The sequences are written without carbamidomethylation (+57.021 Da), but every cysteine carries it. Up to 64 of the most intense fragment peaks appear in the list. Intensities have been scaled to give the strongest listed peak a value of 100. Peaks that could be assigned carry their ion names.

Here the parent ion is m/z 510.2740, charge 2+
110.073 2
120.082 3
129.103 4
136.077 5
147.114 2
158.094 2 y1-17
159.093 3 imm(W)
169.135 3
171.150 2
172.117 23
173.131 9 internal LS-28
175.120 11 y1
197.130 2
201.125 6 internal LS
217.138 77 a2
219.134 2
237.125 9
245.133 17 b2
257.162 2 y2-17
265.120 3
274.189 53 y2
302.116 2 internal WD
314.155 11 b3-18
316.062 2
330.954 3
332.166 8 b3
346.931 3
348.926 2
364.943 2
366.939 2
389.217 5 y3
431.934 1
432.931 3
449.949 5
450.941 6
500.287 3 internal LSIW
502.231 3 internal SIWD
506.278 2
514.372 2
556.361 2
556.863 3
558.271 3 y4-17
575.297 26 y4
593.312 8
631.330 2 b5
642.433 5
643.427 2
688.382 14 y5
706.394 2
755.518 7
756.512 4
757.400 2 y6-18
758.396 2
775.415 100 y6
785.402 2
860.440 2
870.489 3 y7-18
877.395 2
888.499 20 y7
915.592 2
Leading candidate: MLSIWDVR
Chance of being right: 99%
Chemical formula: C46H74N12O12S
Calculated monoisotopic mass: 1018.5270 Da
Cleavages seen: 7 of 7
Protein match: Nucleoporin Nup43 (NUP43, Q8NFH3)
Residues: 241-248
Protein's organism: Homo sapiens
Observed mass: 1018.533 Da
Stretches of unproven order: none

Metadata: Species sampled: Homo sapiens. Fragmentation = HCD.